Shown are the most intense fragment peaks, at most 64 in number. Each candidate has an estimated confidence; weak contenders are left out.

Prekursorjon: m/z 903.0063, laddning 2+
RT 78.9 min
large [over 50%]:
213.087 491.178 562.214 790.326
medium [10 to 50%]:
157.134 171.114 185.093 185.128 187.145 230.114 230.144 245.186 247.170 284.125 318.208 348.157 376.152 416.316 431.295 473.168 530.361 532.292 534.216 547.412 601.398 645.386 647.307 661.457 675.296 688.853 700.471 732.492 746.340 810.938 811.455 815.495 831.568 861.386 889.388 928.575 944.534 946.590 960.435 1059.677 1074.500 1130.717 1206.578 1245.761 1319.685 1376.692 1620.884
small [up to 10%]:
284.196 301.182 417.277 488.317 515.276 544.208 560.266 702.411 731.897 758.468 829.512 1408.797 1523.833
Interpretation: LAPDYDALDVANK[+4.0251]IGII
Confidence in the match: confident, 99%
Competing matches: nothing close
Precursor error: +3.3 ppm
Organism: Homo sapiens
Stretches of unproven order: L1-A2, K13-G15
Identified fragments: {"245.19": "y2 +II", "547.41": "y5 +K[+4.0251]IG", "661.46": "y6 +N", "732.49": "y7 +A", "831.57": "y8 +V", "946.59": "y9 +D", "1059.68": "y10 +L", "1130.72": "y11 +A", "1408.80": "y13 +YD", "1523.83": "y14 +D", "1620.88": "y15 +P", "810.94": "y15^2+", "185.13": "b2 +LA", "560.27": "b5 +PDY", "675.30": "b6 +D", "746.34": "b7 +A", "284.20": "y3-H2O", "928.58": "y9-H2O", "157.13": "a2", "647.31": "a6", "284.13": "int(APD)", "318.21": "int(ANK[+4.0251])", "376.15": "int(PDY)", "416.32": "int(K[+4.0251]IGI)", "417.28": "int(VANK[+4.0251])", "431.30": "int(ANK[+4.0251]I)", "491.18": "int(PDYD)", "562.21": "int(PDYDA)"}

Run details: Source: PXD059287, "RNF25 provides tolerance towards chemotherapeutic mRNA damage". The sample was sourced from Homo sapiens. Conditions of this sample: strain: HAP1; material: cells; dose: 5 µM; time: 4 hours; extract: diGly (ubiquitin remnant) peptide enrichment. Cleaved with trypsin. Spectra were recorded on Q Exactive Plus using HCD fragmentation.